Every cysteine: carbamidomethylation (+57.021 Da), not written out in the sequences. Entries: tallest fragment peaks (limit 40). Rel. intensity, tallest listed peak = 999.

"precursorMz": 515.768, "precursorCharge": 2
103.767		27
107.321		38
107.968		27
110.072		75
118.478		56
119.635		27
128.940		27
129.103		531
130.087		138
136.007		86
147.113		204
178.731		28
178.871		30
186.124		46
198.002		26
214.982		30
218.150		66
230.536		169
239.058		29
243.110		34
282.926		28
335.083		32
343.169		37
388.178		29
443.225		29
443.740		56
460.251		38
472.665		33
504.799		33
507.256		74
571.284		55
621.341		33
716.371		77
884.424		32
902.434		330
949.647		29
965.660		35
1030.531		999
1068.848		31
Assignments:
147.113 y1 +K
218.150 y2 +A
460.251 y4 +NQ
716.371 y7 +GAQ
902.434 y9 +GE
186.124 b2 +KG
443.225 b5 +EGA
571.284 b6 +Q
343.169 b7++ +N
884.424 b9 +QA
129.103 y1-H2O
130.087 y1-NH3
507.256 prec-NH3++
1030.531 prec
Peptide candidates:
* KGEGAQNQAK, confident
Intensity explained: 72% | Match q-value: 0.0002 | From protein: Ribosome-binding protein 1 (Rrbp1, Q99PL5) | Taxon: Mus musculus | Observed mass: 1029.521 Da | Residues the ladder does not order: G4-A5

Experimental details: Sample origin: Mus musculus. Digestion was done with trypsin. Instrument used: Q Exactive HF. Note that fragments of known charge are reported as if singly charged.